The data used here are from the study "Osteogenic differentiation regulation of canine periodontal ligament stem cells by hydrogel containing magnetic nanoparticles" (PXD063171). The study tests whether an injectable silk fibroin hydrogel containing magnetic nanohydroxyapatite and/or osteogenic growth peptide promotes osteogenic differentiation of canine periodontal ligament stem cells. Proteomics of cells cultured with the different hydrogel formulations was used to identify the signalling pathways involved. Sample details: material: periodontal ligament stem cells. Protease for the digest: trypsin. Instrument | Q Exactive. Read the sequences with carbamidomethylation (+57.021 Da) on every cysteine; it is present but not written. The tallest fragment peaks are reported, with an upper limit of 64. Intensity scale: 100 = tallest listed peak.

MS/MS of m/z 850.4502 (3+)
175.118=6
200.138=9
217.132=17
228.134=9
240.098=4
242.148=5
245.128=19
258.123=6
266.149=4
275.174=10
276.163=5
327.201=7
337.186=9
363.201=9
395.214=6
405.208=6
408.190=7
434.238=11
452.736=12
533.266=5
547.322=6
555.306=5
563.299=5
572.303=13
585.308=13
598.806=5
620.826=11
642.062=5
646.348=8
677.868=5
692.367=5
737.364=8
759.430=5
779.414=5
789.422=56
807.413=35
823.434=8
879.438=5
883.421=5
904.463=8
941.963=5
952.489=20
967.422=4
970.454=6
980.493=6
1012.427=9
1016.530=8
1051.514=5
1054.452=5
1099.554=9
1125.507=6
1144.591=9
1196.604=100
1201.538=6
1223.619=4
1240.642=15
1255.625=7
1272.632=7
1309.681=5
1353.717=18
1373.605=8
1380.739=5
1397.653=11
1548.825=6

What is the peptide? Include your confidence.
{"QSHPLPFPPPAALPFYPASVYPR": "secure, 99%"}

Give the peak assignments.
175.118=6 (y1)
200.138=9 (?)
217.132=17 (int(PF-CO))
228.134=9 (?)
240.098=4 (?)
242.148=5 (?)
245.128=19 (int(PF))
258.123=6 (?)
266.149=4 (int(PPA))
275.174=10 (?)
276.163=5 (?)
327.201=7 (?)
337.186=9 (int(PPAA))
363.201=9 (int(PPPA))
395.214=6 (y7²⁺)
405.208=6 (?)
408.190=7 (int(PFY))
434.238=11 (int(PPPAA))
452.736=12 (b8²⁺)
533.266=5 (?)
547.322=6 (int(PPPAAL))
555.306=5 (?)
563.299=5 (?)
572.303=13 (?)
585.308=13 (b11²⁺)
598.806=5 (y10²⁺)
620.826=11 (b12²⁺)
642.062=5 (?)
646.348=8 (y11-H2O²⁺)
677.868=5 (?)
692.367=5 (y6)
737.364=8 (?)
759.430=5 (?)
779.414=5 (a7)
789.422=56 (y7)
807.413=35 (b7)
823.434=8 (y15²⁺)
879.438=5 (?)
883.421=5 (?)
904.463=8 (b8)
941.963=5 (?)
952.489=20 (y8)
967.422=4 (?)
970.454=6 (?)
980.493=6 (?)
1012.427=9 (?)
1016.530=8 (?)
1051.514=5 (?)
1054.452=5 (?)
1099.554=9 (y9)
1125.507=6 (?)
1144.591=9 (?)
1196.604=100 (y10)
1201.538=6 (?)
1223.619=4 (b12-NH3)
1240.642=15 (b12)
1255.625=7 (?)
1272.632=7 (?)
1309.681=5 (y11)
1353.717=18 (b13)
1373.605=8 (?)
1380.739=5 (y12)
1397.653=11 (?)
1548.825=6 (y14)

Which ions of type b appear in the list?
b7, b8, b11, b12 and b13.

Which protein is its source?
Family with sequence similarity 120 member A (A0A8C0PWL1), residues 899 to 921; number of other genes with the same peptide: 3.

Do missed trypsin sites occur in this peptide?
Zero missed sites.

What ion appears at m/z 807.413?
At m/z 807.413: b7, corresponding to the first 7 residues (QSHPLPF), charge 1+.